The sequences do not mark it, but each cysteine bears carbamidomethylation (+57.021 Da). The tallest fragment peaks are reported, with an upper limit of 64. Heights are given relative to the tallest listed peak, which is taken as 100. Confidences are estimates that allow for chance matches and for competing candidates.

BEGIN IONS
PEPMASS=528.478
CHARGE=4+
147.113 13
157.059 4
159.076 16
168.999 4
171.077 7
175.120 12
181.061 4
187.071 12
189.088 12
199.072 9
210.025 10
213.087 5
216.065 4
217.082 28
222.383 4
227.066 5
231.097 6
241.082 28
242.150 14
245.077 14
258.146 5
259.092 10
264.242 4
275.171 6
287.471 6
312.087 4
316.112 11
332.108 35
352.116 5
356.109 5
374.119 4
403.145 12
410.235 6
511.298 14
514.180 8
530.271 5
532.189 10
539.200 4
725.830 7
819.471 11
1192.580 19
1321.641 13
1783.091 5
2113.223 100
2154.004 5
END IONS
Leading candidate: SEDAEEEEDEESSNKKQK - 0.99
Modifications: none
Monoisotopic mass: 2109.8822 Da
Share of listed intensity explained: 42%
Backbone bonds with an ion: 10 of 17
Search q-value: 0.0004
From protein: Nuclear localization sequence-binding protein (NSR1, P27476)
Location: 143-160
Species: Saccharomyces cerevisiae
Observed mass: 2109.883 Da
Annotation: {"y(1)": 147.113, "y(2)": 275.171, "y(7)": 819.471, "y(7)++": 410.235, "y(10)": 1192.580, "y(11)": 1321.641, "y(12)++": 725.830, "b(2)": 217.082, "b(3)": 332.108, "b(4)": 403.145, "b(5)": 532.189, "y(2)-NH3": 258.146, "y(9)-H2O++": 530.271, "b(2)-H2O": 199.072, "b(5)-H2O": 514.180, "a(2)": 189.088, "int EDA": 316.112, "int EED-H2O": 356.109, "int EED": 374.119}

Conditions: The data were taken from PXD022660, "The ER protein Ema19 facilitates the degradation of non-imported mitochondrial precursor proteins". The study covers Chlamydomonas reinhardtii and Saccharomyces cerevisiae. The sample: material: cell lysate; medium: full medium with 2% glucose; extract: GFP-Trap co-immunoprecipitation, on-bead tryptic digest. Peptides were produced with trypsin as the protease. Data were collected on Q Exactive HF. These are deconvoluted peaks, so an ion of higher charge, the precursor included, can appear at its 1+ m/z.